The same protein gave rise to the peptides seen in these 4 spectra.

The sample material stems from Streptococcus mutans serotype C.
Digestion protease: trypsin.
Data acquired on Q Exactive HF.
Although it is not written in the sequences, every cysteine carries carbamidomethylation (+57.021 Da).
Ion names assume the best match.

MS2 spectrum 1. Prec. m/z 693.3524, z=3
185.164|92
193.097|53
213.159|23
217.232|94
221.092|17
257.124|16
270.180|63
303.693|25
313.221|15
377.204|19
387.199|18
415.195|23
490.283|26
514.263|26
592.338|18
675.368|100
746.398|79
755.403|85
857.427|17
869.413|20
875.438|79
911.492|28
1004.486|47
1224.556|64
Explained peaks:
  377.204 y3 +TEK
  490.283 y4 +L
  675.368 y6 +GQ
  746.398 y7 +A
  875.438 y8 +E
  1004.486 y9 +E
  1224.556 y11 +GY
  869.413 y16 2+
  213.159 b2 +LV
  270.180 b3 +G
  592.338 b7
  755.403 b8 +Y
  911.492 b10 +VG
  857.427 y8-H2O
  185.164 a2
  193.097 int GY-CO
  221.092 int GY
  257.124 int AGQ
  415.195 int PPGY
  514.263 int PPGYV
Match: LVGAPPGYVGYEEAGQLTEK
Probability correct: 99%
Other candidates: none

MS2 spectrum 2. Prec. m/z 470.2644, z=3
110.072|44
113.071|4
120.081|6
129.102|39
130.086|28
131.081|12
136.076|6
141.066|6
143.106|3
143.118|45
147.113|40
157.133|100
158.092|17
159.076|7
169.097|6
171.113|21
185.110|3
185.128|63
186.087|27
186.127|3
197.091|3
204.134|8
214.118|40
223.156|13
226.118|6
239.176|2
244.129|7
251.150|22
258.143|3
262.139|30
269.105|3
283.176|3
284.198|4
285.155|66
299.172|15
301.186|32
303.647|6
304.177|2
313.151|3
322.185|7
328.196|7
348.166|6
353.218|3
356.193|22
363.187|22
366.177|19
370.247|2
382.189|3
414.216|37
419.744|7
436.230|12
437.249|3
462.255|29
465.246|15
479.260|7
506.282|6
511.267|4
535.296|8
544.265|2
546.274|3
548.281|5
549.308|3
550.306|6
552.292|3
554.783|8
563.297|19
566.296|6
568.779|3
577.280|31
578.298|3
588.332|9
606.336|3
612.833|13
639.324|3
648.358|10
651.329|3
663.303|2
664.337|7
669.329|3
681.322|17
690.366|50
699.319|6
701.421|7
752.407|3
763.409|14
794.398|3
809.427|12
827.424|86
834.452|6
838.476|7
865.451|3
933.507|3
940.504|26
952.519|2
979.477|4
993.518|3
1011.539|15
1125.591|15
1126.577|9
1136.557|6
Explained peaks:
  147.113 y1 +K
  262.139 y2 +D
  363.187 y3 +T
  462.255 y4 +V
  577.280 y5 +D
  690.366 y6 +L
  827.424 y7 +H
  414.216 y7 2+
  940.504 y8 +I
  1011.539 y9 +A
  506.282 y9 2+
  1125.591 y10 +N
  563.297 y10 2+
  612.833 y11 2+ +V
  185.128 b2 +LA
  284.198 b3 +V
  129.102 y1-H2O
  130.086 y1-NH3
  244.129 y2-H2O
  554.783 y10-NH3 2+
  157.133 a2
  143.118 int AV-CO
  158.092 int NA-CO
  171.113 int AV
  186.087 int NA
  214.118 int VN
  223.156 int IH-CO
  251.150 int IH
  285.155 int AVN
  299.172 int NAI
  322.185 int AIH
  356.193 int AVNA
  366.177 int HLD
  436.230 int NAIH
  465.246 int HLDV
  479.260 int IHLD
  110.072 H immonium
Match: LAVNAIHLDVTDK
Probability correct: 99%
Other candidates: none

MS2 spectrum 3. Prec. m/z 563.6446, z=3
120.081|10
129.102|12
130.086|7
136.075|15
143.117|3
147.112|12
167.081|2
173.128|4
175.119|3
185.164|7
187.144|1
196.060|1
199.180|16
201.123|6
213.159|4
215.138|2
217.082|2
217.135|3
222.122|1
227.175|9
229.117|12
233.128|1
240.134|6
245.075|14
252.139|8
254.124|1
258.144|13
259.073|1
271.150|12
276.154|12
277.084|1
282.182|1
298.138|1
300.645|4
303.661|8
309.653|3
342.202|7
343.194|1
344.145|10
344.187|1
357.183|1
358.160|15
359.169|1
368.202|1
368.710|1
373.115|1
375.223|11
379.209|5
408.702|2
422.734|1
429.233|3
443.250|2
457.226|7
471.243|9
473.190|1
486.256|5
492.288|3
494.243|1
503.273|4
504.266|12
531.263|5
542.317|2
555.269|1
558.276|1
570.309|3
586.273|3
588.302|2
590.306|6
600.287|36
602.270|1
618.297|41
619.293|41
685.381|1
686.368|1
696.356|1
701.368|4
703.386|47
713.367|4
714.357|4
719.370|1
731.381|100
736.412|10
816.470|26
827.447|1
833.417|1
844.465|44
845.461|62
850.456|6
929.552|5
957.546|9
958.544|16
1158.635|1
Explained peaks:
  147.112 y1 +K
  276.154 y2 +E
  375.223 y3 +V
  504.266 y4 +E
  619.293 y5 +D
  845.461 y7 +LL
  958.544 y8 +I
  271.150 b2 +RN
  368.202 b3 +P
  531.263 b4 +Y
  618.297 b5 +S
  309.653 b5 2+
  731.381 b6 +L
  844.465 b7 +I
  422.734 b7 2+
  957.546 b8 +L
  129.102 y1-H2O
  130.086 y1-NH3
  258.144 y2-H2O
  486.256 y4-H2O
  602.270 y5-NH3
  254.124 b2-NH3
  600.287 b5-H2O
  300.645 b5-H2O 2+
  713.367 b6-H2O
  714.357 b6-NH3
  827.447 b7-NH3
  503.273 a4
  590.306 a5
  703.386 a6
  816.470 a7
  929.552 a8
  173.128 int SL-CO
  199.180 int LI-CO
  201.123 int SL
  217.082 int DE-CO
  227.175 int LI
  229.117 int LD
  245.075 int DE
  342.202 int LLD
  344.145 int DEV
  358.160 int LDE
  457.226 int LDEV
  471.243 int LLDE
  136.075 Y immonium
Match: RNPYSLILLDEVEK
Probability correct: 99%
Other candidates: none

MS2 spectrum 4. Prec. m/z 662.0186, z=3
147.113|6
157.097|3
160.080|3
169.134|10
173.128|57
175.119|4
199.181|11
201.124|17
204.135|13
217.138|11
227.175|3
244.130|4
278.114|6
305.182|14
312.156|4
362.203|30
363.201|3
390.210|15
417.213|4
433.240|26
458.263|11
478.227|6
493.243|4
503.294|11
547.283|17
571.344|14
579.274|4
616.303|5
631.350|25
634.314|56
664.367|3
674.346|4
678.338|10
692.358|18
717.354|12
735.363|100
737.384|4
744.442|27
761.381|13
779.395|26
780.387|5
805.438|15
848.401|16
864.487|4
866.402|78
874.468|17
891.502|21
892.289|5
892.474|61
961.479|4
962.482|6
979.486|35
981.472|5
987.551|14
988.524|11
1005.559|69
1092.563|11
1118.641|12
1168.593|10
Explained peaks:
  147.113 y1 +K
  204.135 y2 +G
  305.182 y3 +T
  362.203 y4 +G
  433.240 y5 +A
  547.283 y6 +N
  634.314 y7 +S
  735.363 y8 +T
  866.402 y9 +M
  979.486 y10 +I
  1092.563 y11 +I
  201.124 b2 +TV
  678.338 b6
  779.395 b7 +T
  892.474 b8 +I
  1005.559 b9 +I
  1118.641 b10 +I
  616.303 y7-H2O
  717.354 y8-H2O
  848.401 y9-H2O
  961.479 y10-H2O
  417.213 b4-H2O
  761.381 b7-H2O
  874.468 b8-H2O
  987.551 b9-H2O
  988.524 b9-NH3
  173.128 a2
  864.487 a8
  199.181 int II-CO
  227.175 int II
  244.130 int KD
  363.201 int SFK
  458.263 int KDTI
  478.227 int SFKD
Match: TVSFKDTIIIMTSNAGTGK
Probability correct: 99%
Other candidates: none
Likely co-fragmented peptide: GVYNFLQLSQR/2 at m/z 662.85, with b2 157.097, y1 175.119, y3 390.210, y4 503.294, y5 631.350, y7 891.502

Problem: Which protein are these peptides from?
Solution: ATP-dependent Clp protease ATP-binding subunit (IGS65_005135, A0AAX1JZI0).

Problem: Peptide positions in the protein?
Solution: LVGAPPGYVGYEEAGQLTEK (529-548), RNPYSLILLDEVEK (551-564), TVSFKDTIIIMTSNAGTGK (589-607), LAVNAIHLDVTDK (670-682).

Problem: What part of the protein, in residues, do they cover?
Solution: They account for 66 of the protein's 753 residues (9%).